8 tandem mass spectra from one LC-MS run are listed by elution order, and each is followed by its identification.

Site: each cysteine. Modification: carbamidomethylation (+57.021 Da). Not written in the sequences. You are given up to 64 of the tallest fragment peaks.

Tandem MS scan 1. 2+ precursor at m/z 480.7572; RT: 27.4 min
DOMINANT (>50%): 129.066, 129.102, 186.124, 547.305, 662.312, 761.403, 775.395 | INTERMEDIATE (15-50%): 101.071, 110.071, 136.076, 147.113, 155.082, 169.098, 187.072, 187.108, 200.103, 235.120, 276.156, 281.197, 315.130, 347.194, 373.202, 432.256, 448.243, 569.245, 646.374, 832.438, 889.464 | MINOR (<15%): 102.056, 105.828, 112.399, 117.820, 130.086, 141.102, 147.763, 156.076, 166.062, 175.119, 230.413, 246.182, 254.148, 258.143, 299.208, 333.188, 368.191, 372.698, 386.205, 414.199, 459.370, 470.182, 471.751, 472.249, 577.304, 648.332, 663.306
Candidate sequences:
  AGADVVTAEK (high)
Theoretical neutral mass: 959.4924 Da | Precursor error: +7.8 ppm | Cleavages seen: 9 of 9
Ions assigned: y1 (147.113) | y2 (276.156) | y3 (347.194) | y4 (448.243) | y5 (547.305) | y6 (646.374) | y7 (761.403) | y8 (832.438) | y9 (889.464) | b2 (129.066) | b3 (200.103) | b4 (315.130) | b5 (414.199) | y1-H2O (129.102) | y1-NH3 (130.086) | y2-H2O (258.143) | y7-NH3++ (372.698) | a2 (101.071) | a5 (386.205) | precursor-H2O++ (471.751) | int AD (187.072) | Imm-E (102.056) | precursor-H2O++ M+1 (472.249)

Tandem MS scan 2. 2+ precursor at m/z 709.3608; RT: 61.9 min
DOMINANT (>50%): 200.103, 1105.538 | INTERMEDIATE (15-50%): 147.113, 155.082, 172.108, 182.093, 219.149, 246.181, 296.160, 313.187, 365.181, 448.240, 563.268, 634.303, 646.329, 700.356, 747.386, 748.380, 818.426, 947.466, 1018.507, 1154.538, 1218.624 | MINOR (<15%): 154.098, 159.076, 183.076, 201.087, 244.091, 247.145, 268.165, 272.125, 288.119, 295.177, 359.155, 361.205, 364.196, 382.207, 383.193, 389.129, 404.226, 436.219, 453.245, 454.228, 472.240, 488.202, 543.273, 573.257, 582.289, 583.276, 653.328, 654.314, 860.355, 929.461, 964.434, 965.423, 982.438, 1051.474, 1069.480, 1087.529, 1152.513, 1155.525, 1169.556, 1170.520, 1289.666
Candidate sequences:
  QAISAEAIADSDVK (very high)
Theoretical neutral mass: 1416.7096 Da | Precursor error: -1.8 ppm | Cleavages seen: 13 of 13
Ions assigned: y1 (147.113) | y2 (246.181) | y3 (361.205) | y4 (448.240) | y5 (563.268) | y6 (634.303) | y7 (747.386) | y8 (818.426) | y9 (947.466) | y10 (1018.507) | y11 (1105.538) | y12 (1218.624) | y13 (1289.666) | b2 (200.103) | b3 (313.187) | y9-H2O (929.461) | y11-H2O (1087.529) | b2-H2O (182.093) | b2-NH3 (183.076) | b3-H2O (295.177) | b3-NH3 (296.160) | b4-H2O (382.207) | b4-NH3 (383.193) | b5-H2O (453.245) | b5-NH3 (454.228) | b6-H2O (582.289) | b6-NH3 (583.276) | b7-H2O (653.328) | b7-NH3 (654.314) | b12-H2O (1154.538) | b12-NH3 (1155.525) | a2 (172.108) | precursor-H2O++ (700.356) | int SA (159.076) | int AE (201.087) | int AEA (272.125) | int SAE (288.119) | int SAEA (359.155) | int ADSD (389.129)

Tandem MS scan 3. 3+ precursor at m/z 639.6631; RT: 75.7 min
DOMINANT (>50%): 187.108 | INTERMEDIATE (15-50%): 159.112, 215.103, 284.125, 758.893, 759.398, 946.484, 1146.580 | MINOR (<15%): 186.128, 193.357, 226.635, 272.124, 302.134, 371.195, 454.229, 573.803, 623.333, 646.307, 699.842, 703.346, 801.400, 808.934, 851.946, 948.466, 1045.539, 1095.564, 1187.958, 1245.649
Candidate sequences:
  DVSVGDVVTVGECRPLSK (high)
Theoretical neutral mass: 1915.9673 Da | Precursor error: +0.1 ppm | Cleavages seen: 7 of 17
Ions assigned: y8 (946.484) | y9 (1045.539) | y10 (1146.580) | y10++ (573.803) | y11 (1245.649) | y11++ (623.333) | y14++ (758.893) | y16++ (851.946) | b2 (215.103) | b3 (302.134) | b3-H2O (284.125) | a2 (187.108) | int VGD (272.124) | int VGDV (371.195) | y14++ M+1 (759.398)

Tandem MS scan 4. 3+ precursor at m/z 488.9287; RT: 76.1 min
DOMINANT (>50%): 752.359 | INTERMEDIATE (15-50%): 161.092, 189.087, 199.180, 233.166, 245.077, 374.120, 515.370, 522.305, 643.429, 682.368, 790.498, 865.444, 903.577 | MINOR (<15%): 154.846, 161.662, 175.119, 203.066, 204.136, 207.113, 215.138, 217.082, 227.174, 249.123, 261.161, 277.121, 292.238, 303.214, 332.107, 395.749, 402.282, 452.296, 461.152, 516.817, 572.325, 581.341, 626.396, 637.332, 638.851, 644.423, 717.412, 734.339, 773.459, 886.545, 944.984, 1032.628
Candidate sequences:
  TSDEELFQLVRK (very high)
Theoretical neutral mass: 1463.7620 Da | Precursor error: +1.5 ppm | Cleavages seen: 10 of 11
Ions assigned: y2 (303.214) | y3 (402.282) | y4 (515.370) | y5 (643.429) | y6 (790.498) | y6++ (395.749) | y7 (903.577) | y7++ (452.296) | y8 (1032.628) | y8++ (516.817) | y9++ (581.341) | y10++ (638.851) | y11++ (682.368) | b2 (189.087) | y5-NH3 (626.396) | y6-NH3 (773.459) | y7-NH3 (886.545) | y9-H2O++ (572.325) | a2 (161.092) | int SD (203.066) | int DE-CO (217.082) | int LF-CO (233.166) | int DE (245.077) | int LF (261.161) | int DEE (374.120) | int SDEE (461.152)

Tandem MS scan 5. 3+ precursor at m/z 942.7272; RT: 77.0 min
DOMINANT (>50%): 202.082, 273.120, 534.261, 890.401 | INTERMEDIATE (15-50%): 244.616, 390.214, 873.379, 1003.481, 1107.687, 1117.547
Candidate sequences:
  SNAFNDNFDTAYDSM[+15.9949]NLNNQGSSQR (high)
Theoretical neutral mass: 2825.1583 Da | Precursor error: +0.5 ppm | Cleavages seen: 7 of 24
Ions assigned: y3 (390.214) | y5 (534.261) | y8 (890.401) | y9 (1003.481) | y10 (1117.547) | b2 (202.082) | b3 (273.120) | y8-NH3 (873.379)

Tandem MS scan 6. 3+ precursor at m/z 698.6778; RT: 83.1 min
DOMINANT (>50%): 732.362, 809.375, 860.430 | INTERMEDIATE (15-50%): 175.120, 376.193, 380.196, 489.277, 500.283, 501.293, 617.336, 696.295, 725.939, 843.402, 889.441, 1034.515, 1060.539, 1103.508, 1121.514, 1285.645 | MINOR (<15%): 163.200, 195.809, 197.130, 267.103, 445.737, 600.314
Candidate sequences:
  DSNIEHLPQSLQDQLSNR (very high)
Theoretical neutral mass: 2093.0138 Da | Precursor error: -1.0 ppm | Cleavages seen: 10 of 17
Ions assigned: y1 (175.120) | y3 (376.193) | y4 (489.277) | y5 (617.336) | y6 (732.362) | y7 (860.430) | y9 (1060.539) | y11 (1285.645) | b6 (696.295) | b7 (809.375) | b10 (1121.514) | y5-NH3 (600.314) | y7-NH3 (843.402) | b10-H2O (1103.508)

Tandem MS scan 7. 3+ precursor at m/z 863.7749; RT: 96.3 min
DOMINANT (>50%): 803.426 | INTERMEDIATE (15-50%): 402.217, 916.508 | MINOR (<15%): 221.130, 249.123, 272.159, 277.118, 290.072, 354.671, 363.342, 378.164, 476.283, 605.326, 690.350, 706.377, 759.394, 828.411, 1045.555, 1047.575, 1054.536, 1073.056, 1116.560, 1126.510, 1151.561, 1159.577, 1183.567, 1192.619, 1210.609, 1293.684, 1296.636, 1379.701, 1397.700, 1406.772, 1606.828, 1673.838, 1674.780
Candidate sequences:
  GLTSSGELTHAEITFELPTESTIR (very high)
Theoretical neutral mass: 2588.2970 Da | Precursor error: +2.3 ppm | Cleavages seen: 13 of 23
Ions assigned: y4 (476.283) | y5 (605.326) | y6 (706.377) | y7 (803.426) | y7++ (402.217) | y8 (916.508) | y9 (1045.555) | y10 (1192.619) | y11 (1293.684) | y12 (1406.772) | y14 (1606.828) | y21++ (1159.577) | b3 (272.159) | b11 (1054.536) | b12 (1183.567) | b13 (1296.636) | b14 (1397.700) | b22++ (1151.561) | y13-H2O++ (759.394) | b9-H2O (828.411) | b14-H2O (1379.701) | b14-H2O++ (690.350) | int TF-CO (221.130) | int TF (249.123) | int FE (277.118) | int TFE (378.164)

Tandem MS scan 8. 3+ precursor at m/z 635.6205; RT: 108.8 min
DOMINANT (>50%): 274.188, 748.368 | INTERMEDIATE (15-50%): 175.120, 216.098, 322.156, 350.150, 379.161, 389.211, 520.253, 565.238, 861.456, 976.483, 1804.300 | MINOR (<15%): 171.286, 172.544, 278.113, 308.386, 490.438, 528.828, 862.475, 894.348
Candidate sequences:
  SQYWYNSDILDMDVR (very high)
Theoretical neutral mass: 1903.8411 Da | Precursor error: -0.7 ppm | Cleavages seen: 10 of 14
Ions assigned: y1 (175.120) | y2 (274.188) | y3 (389.211) | y4 (520.253) | y6 (748.368) | y7 (861.456) | y8 (976.483) | b2 (216.098) | b3 (379.161) | b4 (565.238) | int YN (278.113) | int YW-CO (322.156) | int YW (350.150)

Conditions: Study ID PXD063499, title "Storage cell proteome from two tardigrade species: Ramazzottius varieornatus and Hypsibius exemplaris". Organisms in this study: Ramazzottius varieornatus and Hypsibius exemplaris. The sample: material: storage cells; treatment: starved 48 h. Digestion enzyme: trypsin. The fragmentation method was HCD, and the measurements were made on Orbitrap Exploris 480.